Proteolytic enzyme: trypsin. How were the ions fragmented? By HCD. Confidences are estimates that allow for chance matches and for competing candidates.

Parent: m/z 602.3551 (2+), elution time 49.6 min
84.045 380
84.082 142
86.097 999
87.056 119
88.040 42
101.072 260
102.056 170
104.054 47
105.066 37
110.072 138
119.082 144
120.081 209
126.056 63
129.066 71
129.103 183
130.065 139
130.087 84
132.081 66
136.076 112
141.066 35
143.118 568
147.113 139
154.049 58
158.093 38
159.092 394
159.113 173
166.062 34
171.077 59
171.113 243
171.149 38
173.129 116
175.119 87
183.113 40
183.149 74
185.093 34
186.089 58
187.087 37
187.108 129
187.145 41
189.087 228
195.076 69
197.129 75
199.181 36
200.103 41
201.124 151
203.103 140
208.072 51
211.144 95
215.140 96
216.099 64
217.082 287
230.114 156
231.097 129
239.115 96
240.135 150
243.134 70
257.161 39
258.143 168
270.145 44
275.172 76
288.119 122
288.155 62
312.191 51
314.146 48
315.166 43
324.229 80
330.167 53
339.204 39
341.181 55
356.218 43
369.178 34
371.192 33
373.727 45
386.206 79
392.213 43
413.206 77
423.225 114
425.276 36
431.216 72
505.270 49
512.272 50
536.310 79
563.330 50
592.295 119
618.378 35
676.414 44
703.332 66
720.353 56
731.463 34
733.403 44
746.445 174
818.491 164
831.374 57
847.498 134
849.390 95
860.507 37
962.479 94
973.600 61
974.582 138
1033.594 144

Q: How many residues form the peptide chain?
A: Number of residues: 11.

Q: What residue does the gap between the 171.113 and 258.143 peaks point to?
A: The two peaks differ by 87.030; this matches serine (S), residue mass 87.032.

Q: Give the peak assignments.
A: 147.113: y(1), 423.225: y(3), 536.310: y(4), 746.445: y(6), 373.727: y(6)^2, 847.498: y(7), 1033.594: y(9), 171.113: b(2), 258.143: b(3), 129.103: y(1)-H2O, 130.087: y(1)-NH3, 240.135: b(3)-H2O, 339.204: b(4)-H2O, 143.118: a(2), 270.145: internal SVT-H2O, 288.155: internal SVT, 312.191: internal TPI, 324.229: internal PII, 425.276: internal TPII, 84.045: Imm-E-H2O, 84.082: Imm-K-NH3, 86.097: Imm-L/I, 102.056: Imm-E, 120.081: Imm-F

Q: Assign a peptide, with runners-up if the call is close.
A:
  AVSVTPIIFEK (99%)